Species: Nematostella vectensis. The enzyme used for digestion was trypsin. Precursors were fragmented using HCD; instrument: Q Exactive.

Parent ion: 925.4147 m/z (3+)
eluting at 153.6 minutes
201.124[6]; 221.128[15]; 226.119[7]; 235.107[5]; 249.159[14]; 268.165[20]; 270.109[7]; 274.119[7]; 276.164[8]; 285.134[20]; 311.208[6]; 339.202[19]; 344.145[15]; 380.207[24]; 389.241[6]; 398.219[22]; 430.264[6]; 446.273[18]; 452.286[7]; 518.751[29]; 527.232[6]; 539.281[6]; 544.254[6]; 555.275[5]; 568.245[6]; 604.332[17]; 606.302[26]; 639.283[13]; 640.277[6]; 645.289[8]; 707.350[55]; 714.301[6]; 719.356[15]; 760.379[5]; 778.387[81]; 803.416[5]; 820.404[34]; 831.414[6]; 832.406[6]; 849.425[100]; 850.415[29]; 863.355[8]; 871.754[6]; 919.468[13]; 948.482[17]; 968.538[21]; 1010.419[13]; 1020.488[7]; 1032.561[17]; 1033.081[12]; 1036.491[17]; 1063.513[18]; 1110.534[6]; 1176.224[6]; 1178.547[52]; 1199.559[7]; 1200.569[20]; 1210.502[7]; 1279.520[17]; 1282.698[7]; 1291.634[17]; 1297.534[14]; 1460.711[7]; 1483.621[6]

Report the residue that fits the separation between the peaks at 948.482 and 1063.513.
The gap comes to 115.031. The residue that fits is aspartate (D), residue mass 115.027.

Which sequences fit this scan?
  GFGGPQGMMFAESWIDDVAATC[+57.0215]GLTR, probability 99%

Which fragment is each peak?
226.12 [internal PQ]; 274.12 [internal SW]; 276.16 [y2]; 344.15 [internal IDD]; 446.27 [y4]; 527.23 [b6-NH3]; 544.25 [b6]; 606.30 [y5]; 707.35 [y6]; 714.30 [b8-H2O]; 760.38 [y7-H2O]; 778.39 [y7]; 831.41 [y8-H2O]; 832.41 [y8-NH3]; 849.43 [y8]; 863.36 [b9]; 948.48 [y9]; 1010.42 [b10]; 1063.51 [y10]; 1178.55 [y11]; 1210.50 [b12]; 1279.52 [b13-H2O]; 1291.63 [y12]; 1297.53 [b13]; 1483.62 [b14]